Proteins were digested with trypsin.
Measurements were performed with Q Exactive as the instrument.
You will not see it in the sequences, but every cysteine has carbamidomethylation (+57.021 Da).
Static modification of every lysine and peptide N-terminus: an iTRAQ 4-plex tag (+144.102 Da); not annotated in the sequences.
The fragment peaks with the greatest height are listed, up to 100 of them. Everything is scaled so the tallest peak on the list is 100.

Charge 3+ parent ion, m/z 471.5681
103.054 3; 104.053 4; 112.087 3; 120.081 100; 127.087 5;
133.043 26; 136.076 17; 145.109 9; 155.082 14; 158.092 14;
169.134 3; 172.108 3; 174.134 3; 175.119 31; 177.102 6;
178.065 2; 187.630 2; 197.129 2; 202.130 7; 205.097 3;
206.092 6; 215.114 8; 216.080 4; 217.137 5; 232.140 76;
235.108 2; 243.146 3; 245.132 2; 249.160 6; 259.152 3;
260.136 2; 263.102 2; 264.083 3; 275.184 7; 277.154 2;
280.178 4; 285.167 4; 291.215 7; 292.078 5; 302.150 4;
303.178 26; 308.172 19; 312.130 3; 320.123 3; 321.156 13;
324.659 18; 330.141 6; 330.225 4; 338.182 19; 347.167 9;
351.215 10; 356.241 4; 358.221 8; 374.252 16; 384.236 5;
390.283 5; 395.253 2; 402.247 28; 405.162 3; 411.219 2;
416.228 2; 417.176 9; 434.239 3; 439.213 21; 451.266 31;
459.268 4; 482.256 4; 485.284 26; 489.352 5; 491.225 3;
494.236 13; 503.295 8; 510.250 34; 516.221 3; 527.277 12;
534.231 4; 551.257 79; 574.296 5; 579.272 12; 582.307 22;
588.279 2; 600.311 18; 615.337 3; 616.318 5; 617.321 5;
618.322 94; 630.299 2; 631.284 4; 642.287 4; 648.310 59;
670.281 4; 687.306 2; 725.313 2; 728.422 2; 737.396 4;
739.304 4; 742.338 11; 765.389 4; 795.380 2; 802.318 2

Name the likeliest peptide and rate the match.
* GTVTDFPGFDGR [0.99]

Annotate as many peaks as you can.
120.081 [immonium F] | 618.322 [b5] | 551.257 [y5] | 232.140 [y2] | 648.310 [y6] | 175.119 [y1] | 402.247 [b3] | 303.178 [b2] | 485.284 [b4-H2O] | 600.311 [b5-H2O] | 324.659 [y6++] | 374.252 [a3] | 158.092 [y1-NH3] | 155.082 [int. PG] | 494.236 [y4] | 145.109 [intact tag] | 347.167 [y3] | 417.176 [int. DFPG] | 503.295 [b4] | 215.114 [y2-NH3] | 202.130 [b1] | 275.184 [a2] | 330.141 [y3-NH3] | 177.102 [int. GF-CO] | 384.236 [b3-H2O] | 127.087 [int. PG-CO] | 631.284 [y6-NH3] | 737.396 [a6] | 285.167 [b2-H2O] | 302.150 [int. FPG] | 534.231 [y5-NH3] | 765.389 [b6] | 205.097 [int. GF] | 112.087 [immonium R-NH3] | 320.123 [int. GFD] | 174.134 [a1] | 235.108 [int. DF-CO] | 630.299 [y6-H2O] | 263.102 [int. DF] | 795.380 [y7]

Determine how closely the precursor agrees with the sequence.
The expected m/z is 471.5691, making the error -2.1 ppm.